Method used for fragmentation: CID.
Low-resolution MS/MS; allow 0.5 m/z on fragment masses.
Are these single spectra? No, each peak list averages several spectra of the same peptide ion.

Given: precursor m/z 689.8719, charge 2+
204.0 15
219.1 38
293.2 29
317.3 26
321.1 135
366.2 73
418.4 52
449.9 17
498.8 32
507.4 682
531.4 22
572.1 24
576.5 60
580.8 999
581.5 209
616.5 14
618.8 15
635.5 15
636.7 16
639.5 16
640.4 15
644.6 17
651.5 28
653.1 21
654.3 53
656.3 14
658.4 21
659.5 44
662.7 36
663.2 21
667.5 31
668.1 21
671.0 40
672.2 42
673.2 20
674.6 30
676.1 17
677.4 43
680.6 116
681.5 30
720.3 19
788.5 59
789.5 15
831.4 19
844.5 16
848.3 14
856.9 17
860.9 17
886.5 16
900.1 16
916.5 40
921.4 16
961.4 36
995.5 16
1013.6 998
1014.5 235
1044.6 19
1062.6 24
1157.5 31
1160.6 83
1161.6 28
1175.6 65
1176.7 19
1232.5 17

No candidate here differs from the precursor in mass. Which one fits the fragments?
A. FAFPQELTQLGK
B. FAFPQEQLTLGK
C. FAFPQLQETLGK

B, peptide FAFPQEQLTLGK.

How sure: 99%
Identified fragments: 219.1 [b(2)], 317.3 [y(3)], 321.1 [y(6)-H2O 2+], 366.2 [b(3)], 418.4 [y(4)], 507.4 [y(9) 2+], 531.4 [y(5)], 580.8 [y(10) 2+], 659.5 [y(6)], 680.6 [p-H2O 2+], 720.3 [b(6)], 788.5 [y(7)], 789.5 [y(7) iso1], 916.5 [y(8)], 961.4 [b(8)], 1013.6 [y(9)], 1014.5 [y(9) iso1], 1062.6 [b(9)], 1160.6 [y(10)], 1161.6 [y(10) iso1], 1175.6 [b(10)], 1176.7 [b(10) iso1]